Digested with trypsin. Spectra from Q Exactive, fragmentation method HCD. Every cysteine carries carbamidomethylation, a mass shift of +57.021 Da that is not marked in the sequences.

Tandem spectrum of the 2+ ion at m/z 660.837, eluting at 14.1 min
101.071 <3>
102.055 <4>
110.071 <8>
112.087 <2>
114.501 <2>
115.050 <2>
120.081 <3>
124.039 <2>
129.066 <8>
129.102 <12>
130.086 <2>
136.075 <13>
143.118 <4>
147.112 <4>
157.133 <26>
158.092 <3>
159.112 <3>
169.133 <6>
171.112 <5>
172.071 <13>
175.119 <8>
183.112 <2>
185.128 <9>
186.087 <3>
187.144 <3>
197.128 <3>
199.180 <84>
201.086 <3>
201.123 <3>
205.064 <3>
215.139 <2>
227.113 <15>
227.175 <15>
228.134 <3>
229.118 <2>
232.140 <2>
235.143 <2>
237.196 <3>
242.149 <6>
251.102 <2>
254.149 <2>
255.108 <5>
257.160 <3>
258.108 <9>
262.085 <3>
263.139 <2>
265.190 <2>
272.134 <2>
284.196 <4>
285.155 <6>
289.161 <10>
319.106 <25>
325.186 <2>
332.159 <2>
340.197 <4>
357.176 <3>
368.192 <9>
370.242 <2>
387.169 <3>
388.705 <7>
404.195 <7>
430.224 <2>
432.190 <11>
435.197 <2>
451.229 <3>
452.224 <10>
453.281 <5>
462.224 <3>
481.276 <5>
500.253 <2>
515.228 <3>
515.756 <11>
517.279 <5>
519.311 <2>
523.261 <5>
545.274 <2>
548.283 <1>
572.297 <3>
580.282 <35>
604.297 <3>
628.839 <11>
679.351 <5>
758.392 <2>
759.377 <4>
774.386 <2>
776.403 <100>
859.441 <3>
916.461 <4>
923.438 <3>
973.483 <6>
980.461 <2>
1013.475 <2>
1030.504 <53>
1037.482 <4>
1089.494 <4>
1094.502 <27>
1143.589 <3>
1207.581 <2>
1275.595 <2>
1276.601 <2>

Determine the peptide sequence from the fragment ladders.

Neutral mass 1319.659 Da (precursor m/z 660.837, 2+).

y series from the C-terminal end, starting value H2O + H+ (19.018):
y1 175.119: +156.101 = R
y2 232.140: +57.021 = G
y3 289.161: +57.021 = G
y4 452.224: +163.063 = Y
y5 523.261: +71.037 = A
y6 580.282: +57.021 = G
y7 679.351: +99.069 = V
y8 776.403: +97.052 = P
y9 923.438: +147.035 = M(+15.99)
y10 980.461: +57.023 = G
y11 1037.482: +57.021 = G
y12 1094.502: +57.020 = G
y13 1207.581: +113.079 = L/I
Between the last y ion and the whole peptide (MH+): 113.09 = L/I

Start at 1.007 (a proton) and follow the b series from the N-terminus:
b2 227.175: +226.168 = a gap consistent with L/I + L/I
b3 284.196: +57.021 = G
b 545.274: +261.078 = a mass that would fit C(+57.02) + T, or M(+15.99) + N

The matched sequence, IIGGGM[+15.9949]PVGAYGGR, has a theoretical mass of 1319.666 Da. The steps do not tell L from I, so the letters chosen there are not shown by the ladders.

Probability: 99%
Annotation: [(101.07, "internal-GA-CO"), (112.09, "Imm-R-NH3"), (115.05, "internal-GG"), (129.07, "internal-GA"), (136.08, "Imm-Y"), (143.12, "internal-IG-CO"), (158.09, "y1-NH3"), (169.13, "internal-PV-CO"), (171.11, "internal-IG"), (172.07, "internal-GGG"), (175.12, "y1"), (197.13, "internal-PV"), (199.18, "a2"), (205.06, "internal-GM[+15.9949]"), (227.18, "b2"), (228.13, "internal-IGG"), (232.14, "y2"), (254.15, "internal-PVG"), (262.09, "internal-GGM[+15.9949]"), (272.13, "y3-NH3"), (284.20, "b3"), (285.16, "internal-IGGG"), (289.16, "y3"), (319.11, "internal-GGGM[+15.9949]"), (325.19, "internal-PVGA"), (388.71, "y8++"), (430.22, "y9-CH4SO++"), (435.20, "y4-NH3"), (452.22, "y4"), (462.22, "y9++"), (481.28, "b6-CH4SO"), (517.28, "a6"), (523.26, "y5"), (545.27, "b6"), (572.30, "y13-CH4SO++"), (580.28, "y6"), (604.30, "y13++"), (628.84, "precursor-CH4SO++"), (679.35, "y7"), (759.38, "y8-NH3"), (776.40, "y8"), (859.44, "y9-CH4SO"), (916.46, "y10-CH4SO"), (923.44, "y9"), (973.48, "y11-CH4SO"), (980.46, "y10"), (1030.50, "y12-CH4SO"), (1037.48, "y11"), (1094.50, "y12"), (1143.59, "y13-CH4SO"), (1207.58, "y13")]